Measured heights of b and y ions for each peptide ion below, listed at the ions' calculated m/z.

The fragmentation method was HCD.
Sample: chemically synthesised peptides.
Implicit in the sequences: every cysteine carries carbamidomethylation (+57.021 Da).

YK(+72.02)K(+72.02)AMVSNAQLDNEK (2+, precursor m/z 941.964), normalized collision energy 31
364.1867 (1000) [b2]  564.3028 (546) [b3]  1018.4800 (431) [y9]  505.2253 (292) [y4]  618.3093 (265) [y5]  390.1983 (234) [y3]
1117.5483 (194) [y10]  746.3679 (171) [y6]  635.3399 (164) [b4]  1319.6260 (126) [y12]  817.4050 (102) [y7]  747.3689 (102) [b12++]
1248.5889 (94) [y11]  147.1128 (93) [y1]  1519.7421 (86) [y13]  766.3804 (85) [b5]  276.1554 (74) [y2]  931.4479 (60) [y8]
865.4488 (34) [b6]  409.2061 (22) [y7++]  633.3134 (15) [b10++]  559.2778 (11) [y10++]  1378.7035 (9) [b11]  760.3747 (6) [y13++]
1137.5609 (5) [b9]

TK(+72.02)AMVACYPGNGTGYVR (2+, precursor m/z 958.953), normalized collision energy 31
373.2082 (1000) [b3]  920.4584 (777) [y9]  302.1711 (670) [b2]  1083.5217 (389) [y10]  175.1190 (292) [y1]  504.2487 (223) [b4]
603.3171 (134) [b5]  652.3413 (113) [y6]  766.3842 (96) [y7]  834.3848 (69) [b7]  595.3198 (38) [y5]  494.2722 (38) [y4]
542.2645 (33) [y10++]  823.4057 (29) [y8]  871.8975 (27) [b16++]  674.3542 (15) [b6]  661.7970 (13) [b12++]  908.4294 (5) [y16++]
1480.6559 (4) [b14]

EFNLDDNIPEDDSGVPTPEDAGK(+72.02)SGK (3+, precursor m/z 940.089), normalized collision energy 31
1158.5637 (1000) [y11]  960.4633 (863) [y9]  480.7353 (563) [y9++]  848.3421 (220) [b7]  579.7855 (216) [y11++]  548.3038 (179) [y5]
147.1128 (163) [y1]  619.3409 (151) [y6]  391.1612 (134) [b3]  734.3679 (95) [y7]  504.2453 (91) [b4]  204.1343 (72) [y2]
619.2722 (68) [b5]  1058.4789 (57) [b9]  863.4105 (55) [y8]  277.1183 (51) [b2]  291.1663 (45) [y3]  1061.5110 (24) [y10]
734.2991 (15) [b6]  1336.5778 (13) [b25++]  1314.6536 (8) [y13]  1302.5485 (7) [b11]  491.2824 (6) [y4]  1561.6289 (5) [b14]

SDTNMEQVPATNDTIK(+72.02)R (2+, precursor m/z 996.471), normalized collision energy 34
1087.5742 (1000) [y9]  1186.6426 (138) [y10]  175.1190 (104) [y1]  589.3668 (99) [y4]  549.1973 (76) [b5]  1314.7012 (59) [y11]
806.2985 (50) [b7]  1443.7438 (42) [y12]  678.2399 (36) [b6]

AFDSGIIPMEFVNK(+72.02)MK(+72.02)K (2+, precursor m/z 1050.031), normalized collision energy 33
1395.7010 (1000) [y10]  591.2773 (273) [b6]  792.4284 (272) [y5]  147.1128 (239) [y1]  478.1932 (236) [b5]  1508.7852 (208) [y11]
678.3855 (138) [y4]  334.1397 (127) [b3]  347.2289 (126) [y2]  478.2694 (120) [y3]  421.1718 (112) [b4]  1038.5652 (100) [y7]
1298.6483 (86) [y9]  1167.6078 (85) [y8]  219.1128 (76) [b2]  698.3542 (61) [y10++]

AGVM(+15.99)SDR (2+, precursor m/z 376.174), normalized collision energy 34
377.1779 (1000) [y3]  175.1190 (26) [y1]  228.1343 (1) [b3]  129.0659 (1) [b2]

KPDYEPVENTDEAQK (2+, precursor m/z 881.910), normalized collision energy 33
1130.5323 (1000) [y10]  633.2878 (538) [b5]  147.1128 (352) [y1]  226.1550 (297) [b2]  475.2511 (253) [y4]  565.7698 (217) [y10++]
346.2085 (192) [y3]  341.1819 (176) [b3]  1422.6383 (167) [y12]  805.3687 (155) [y7]  1288.5692 (152) [b11]  934.4113 (151) [y8]
275.1714 (148) [y2]  1537.6653 (146) [y13]  829.4091 (138) [b7]  1488.6489 (123) [b13]  1417.6118 (121) [b12]  1634.7180 (116) [y14]
504.2453 (102) [b4]  1259.5750 (99) [y11]  817.8627 (97) [y14++]  691.3257 (97) [y6]  958.4517 (84) [b8]  1033.4796 (77) [y9]
1072.4945 (59) [b9]  644.7882 (57) [b11++]

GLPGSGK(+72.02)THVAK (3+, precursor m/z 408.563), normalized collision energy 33
147.1128 (1000) [y1]  171.1128 (573) [b2]  812.4625 (396) [y7]  406.7349 (163) [y7++]  412.2191 (122) [b5]  218.1499 (119) [y2]
527.2880 (86) [y10++]  325.1870 (76) [b4]  159.1128 (68) [y3++]  454.2352 (56) [b9++]  478.7616 (55) [y9++]  956.5160 (53) [y9]
555.3250 (51) [y5]  450.2509 (48) [y8++]  454.2773 (47) [y4]  317.2183 (37) [y3]  469.2405 (35) [b6]  907.4632 (25) [b9]

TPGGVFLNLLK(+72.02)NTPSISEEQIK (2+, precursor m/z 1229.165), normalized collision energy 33
1030.5415 (1000) [y9]  733.3727 (479) [y6]  1245.6321 (451) [y11]  1445.7482 (370) [y12]  412.2191 (337) [b5]  1131.5892 (333) [y10]
313.1506 (257) [b4]  1558.8323 (250) [y13]  517.2980 (195) [y4]  559.2875 (156) [b6]  786.4145 (145) [b8]  1671.9164 (134) [y14]
1785.9592 (133) [y15]  646.3406 (120) [y5]  899.4985 (116) [b9]  388.2554 (115) [y3]  846.4567 (106) [y7]  933.4888 (101) [y8]
147.1128 (88) [y1]  260.1969 (85) [y2]  672.3715 (83) [b7]  199.1077 (73) [b2]  1899.0433 (52) [y16]  256.1292 (44) [b3]
1023.5595 (42) [y17++]  714.3983 (34) [b13++]  723.3777 (33) [y12++]  1212.6987 (30) [b11]

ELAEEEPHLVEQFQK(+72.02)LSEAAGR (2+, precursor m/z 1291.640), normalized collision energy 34
1534.7860 (1000) [y13]  1435.7175 (932) [y12]  941.4945 (762) [y16++]  1881.9817 (692) [y16]  1647.8701 (676) [y14]  1306.6750 (514) [y11]
703.3734 (471) [y7]  1178.6165 (434) [y10]  903.4894 (421) [y8]  374.2146 (391) [y4]  1048.4945 (381) [b9]  1031.5480 (379) [y9]
935.4105 (336) [b8]  1147.5630 (303) [b10]  175.1190 (293) [y1]  590.2892 (272) [y6]  892.9681 (249) [y15++]  232.1404 (195) [y2]
701.2988 (185) [b6]  1170.5769 (151) [y20++]  303.1775 (143) [y3]  1784.9290 (139) [y15]  443.2137 (134) [b4]  1276.6056 (128) [b11]
572.2562 (114) [b5]

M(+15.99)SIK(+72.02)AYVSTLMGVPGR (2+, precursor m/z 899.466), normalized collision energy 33
1250.6561 (1000) [y12]  1179.6190 (878) [y11]  329.1932 (857) [y3]  1450.7722 (787) [y13]  917.4873 (702) [y9]  1016.5557 (685) [y10]
348.1588 (483) [b3]  235.0747 (462) [b2]  485.2831 (265) [y5]  616.3235 (215) [y6]  175.1190 (195) [y1]  830.4553 (154) [y8]
548.2748 (148) [b4]  729.4076 (100) [y7]  1563.8563 (69) [y14]  619.3120 (68) [b5]  428.2616 (58) [y4]  881.4437 (44) [b7]
232.1404 (44) [y2]  782.3753 (34) [b6]

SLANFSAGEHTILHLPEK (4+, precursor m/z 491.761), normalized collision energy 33
373.2082 (1000) [y3]  147.1128 (558) [y1]  201.1234 (432) [b2]  672.8671 (286) [y12++]  716.3832 (241) [y13++]  789.9174 (201) [y14++]
276.1554 (152) [y2]  486.2922 (142) [y4]  637.3486 (134) [y11++]  950.5670 (132) [y8]  386.2034 (120) [b4]  272.1605 (94) [b3]
849.5193 (73) [y7]  671.3435 (70) [b13++]  1087.6259 (58) [y9]

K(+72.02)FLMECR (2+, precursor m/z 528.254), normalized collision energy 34
175.1190 (1000) [y1]  348.1918 (870) [b2]  461.2758 (704) [b3]